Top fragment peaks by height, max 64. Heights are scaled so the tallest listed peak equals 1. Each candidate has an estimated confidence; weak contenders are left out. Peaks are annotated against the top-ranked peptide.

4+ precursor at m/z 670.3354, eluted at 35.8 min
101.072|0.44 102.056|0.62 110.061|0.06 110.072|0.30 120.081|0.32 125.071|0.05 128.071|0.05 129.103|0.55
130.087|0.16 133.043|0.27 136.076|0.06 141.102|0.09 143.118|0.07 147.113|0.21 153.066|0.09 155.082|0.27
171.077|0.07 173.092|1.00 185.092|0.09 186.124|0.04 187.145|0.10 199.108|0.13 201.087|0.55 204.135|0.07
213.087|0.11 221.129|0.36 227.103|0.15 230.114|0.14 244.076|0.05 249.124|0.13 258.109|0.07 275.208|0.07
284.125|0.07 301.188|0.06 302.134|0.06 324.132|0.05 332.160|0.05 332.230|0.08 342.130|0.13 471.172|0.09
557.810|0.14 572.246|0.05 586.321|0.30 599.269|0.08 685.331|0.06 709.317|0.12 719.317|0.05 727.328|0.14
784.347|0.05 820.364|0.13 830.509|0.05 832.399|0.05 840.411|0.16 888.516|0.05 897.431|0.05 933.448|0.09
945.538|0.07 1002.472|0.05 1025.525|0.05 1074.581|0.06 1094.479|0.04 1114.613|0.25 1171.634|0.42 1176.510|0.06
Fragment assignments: y1 147.113; y2 332.230; y6 830.509; y7 945.538; y8 1074.581; y9 1171.634; y9 2+ 586.321; b2 201.087; b3 302.134; y1-H2O 129.103; y1-NH3 130.087; b3-H2O 284.125; a2 173.092; internal HAD 324.132; internal PED 342.130; internal PEDE 471.172; internal PEDEK 599.269; internal PEDEKQ 727.328; Q immonium 101.072; E immonium 102.056; H immonium 110.072; F immonium 120.081; C(cam) immonium 133.043
Top candidate: AETFTFHADIC(+57.02)TLPEDEKQIK(+57.02)K [0.15] / AETFTFHADIC(+57.02)TLPEDEK(+57.02)QIKK [0.15] / AETFTFHADIC(+57.02)TLPEDE(+57.02)KQIKK [0.10]
The site of the modification is ambiguous.
Precursor neutral mass: 2677.312 Da

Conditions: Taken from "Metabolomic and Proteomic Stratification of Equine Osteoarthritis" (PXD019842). Species sampled: Equus caballus. Conditions of this sample: material: synovial fluid; extract: native (no depletion). The proteins had been digested by trypsin. What were the spectra measured on? Q Exactive.